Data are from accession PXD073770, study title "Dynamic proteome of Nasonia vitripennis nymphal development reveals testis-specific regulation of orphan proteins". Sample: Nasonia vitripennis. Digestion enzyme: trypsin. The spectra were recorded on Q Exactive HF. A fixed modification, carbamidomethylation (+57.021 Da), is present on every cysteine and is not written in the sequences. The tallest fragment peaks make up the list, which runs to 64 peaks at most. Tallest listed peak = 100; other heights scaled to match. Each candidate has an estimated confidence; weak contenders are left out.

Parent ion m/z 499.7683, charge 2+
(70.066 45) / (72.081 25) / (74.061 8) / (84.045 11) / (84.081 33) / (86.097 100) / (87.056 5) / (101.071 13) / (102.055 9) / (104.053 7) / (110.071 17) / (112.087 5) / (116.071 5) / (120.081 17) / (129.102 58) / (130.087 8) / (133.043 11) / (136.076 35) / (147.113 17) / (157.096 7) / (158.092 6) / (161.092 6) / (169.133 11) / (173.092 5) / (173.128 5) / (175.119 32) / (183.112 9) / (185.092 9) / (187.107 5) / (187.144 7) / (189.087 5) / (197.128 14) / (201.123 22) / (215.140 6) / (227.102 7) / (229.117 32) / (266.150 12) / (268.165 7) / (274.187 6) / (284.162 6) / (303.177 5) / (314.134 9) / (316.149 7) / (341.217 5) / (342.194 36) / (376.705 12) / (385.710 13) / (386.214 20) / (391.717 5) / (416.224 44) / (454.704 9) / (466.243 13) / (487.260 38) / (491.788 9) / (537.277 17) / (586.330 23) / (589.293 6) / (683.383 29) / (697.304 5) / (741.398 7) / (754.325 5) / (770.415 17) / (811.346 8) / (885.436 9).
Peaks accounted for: 70.07: immonium P, 72.08: immonium V, 86.10: immonium L/I, 112.09: immonium R-NH3, 157.10: int SP-CO, 158.09: y(1)-NH3, 169.13: int PV-CO, 175.12: y(1), 185.09: int SP, 197.13: int PV, 201.12: a(2), 229.12: b(2), 266.15: int SPV-H2O, 268.17: int PVA, 284.16: int SPV, 316.15: b(3), 342.19: y(7)^2+, 376.71: y(8)-H2O^2+, 385.71: y(8)^2+, 416.22: y(4), 487.26: y(5), 586.33: y(6), 683.38: y(7), 770.42: y(8), 885.44: y(9)
First choice: IDSPVAPGSR
Probability: 99%
Formula: C42H71N13O15
Theoretical neutral mass: 997.5193 Da
Share of listed intensity explained: 56%
Cleavages seen: 7 of 9
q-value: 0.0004
Protein match: Presequence protease, mitochondrial (A0A7M7PZH9)
Organism: Nasonia vitripennis
Probably co-isolated: KFPESPGGCAYQR/3 at m/z 499.57, with 303.18: y(2), 466.24: y(3), 537.28: y(4), 589.29: b(5), 697.30: y(5), 754.33: y(6), 811.35: y(7)